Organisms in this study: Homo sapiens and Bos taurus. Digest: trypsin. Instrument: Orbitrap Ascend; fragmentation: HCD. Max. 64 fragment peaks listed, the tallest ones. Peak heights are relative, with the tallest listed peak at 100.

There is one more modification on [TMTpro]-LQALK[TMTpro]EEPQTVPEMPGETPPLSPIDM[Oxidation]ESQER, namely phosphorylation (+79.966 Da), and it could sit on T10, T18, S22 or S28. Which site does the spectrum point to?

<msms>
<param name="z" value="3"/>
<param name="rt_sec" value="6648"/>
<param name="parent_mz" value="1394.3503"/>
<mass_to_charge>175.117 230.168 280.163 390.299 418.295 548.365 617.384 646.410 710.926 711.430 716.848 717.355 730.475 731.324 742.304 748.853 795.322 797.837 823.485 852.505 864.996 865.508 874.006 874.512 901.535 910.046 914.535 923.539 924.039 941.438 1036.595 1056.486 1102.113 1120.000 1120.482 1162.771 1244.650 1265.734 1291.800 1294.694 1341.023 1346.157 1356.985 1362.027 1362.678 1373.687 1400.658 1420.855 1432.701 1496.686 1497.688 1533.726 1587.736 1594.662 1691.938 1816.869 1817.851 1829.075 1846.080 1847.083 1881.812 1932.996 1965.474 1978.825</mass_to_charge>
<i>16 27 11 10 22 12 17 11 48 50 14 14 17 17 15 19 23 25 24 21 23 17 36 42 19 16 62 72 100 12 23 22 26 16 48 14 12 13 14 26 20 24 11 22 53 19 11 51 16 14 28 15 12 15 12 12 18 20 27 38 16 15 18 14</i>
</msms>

Ion evidence (y13++ at 797.837 and y13 at 1594.662) fits S22, not T18. The site that agrees with y6 at 795.322 and y9 at 1120.482 is S22 and not S28. ion(s): b10++ at 874.006, b11++ at 923.539 and b11 at 1846.080 | fits: S22 | does not fit: T10. The peptide is [TMTpro]-LQALK[TMTpro]EEPQTVPEMPGETPPLS[Phospho]PIDM[Oxidation]ESQER; the site is S22.

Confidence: almost certain
Interpreted peaks: 175.117 y1; 390.299 a1; 418.295 b1; 617.384 b3; 646.410 b6++; 710.926 b7++; 711.430 b7++ iso1; 730.475 b4; 731.324 y6-CH4SO; 748.853 y13-H3PO4++; 795.322 y6; 797.837 y13++; 823.485 b9++; 864.996 b10-H2O++; 874.006 b10++; 874.512 b10++ iso1; 914.535 b11-H2O++; 923.539 b11++; 924.039 b11++ iso1; 1036.595 b13++; 1056.486 y9-CH4SO; 1102.113 b14++; 1120.482 y9; 1162.771 b5; 1291.800 b6; 1420.855 b7; 1496.686 y13-H3PO4; 1594.662 y13; 1846.080 b11; 1847.083 b11 iso1; 1978.825 y17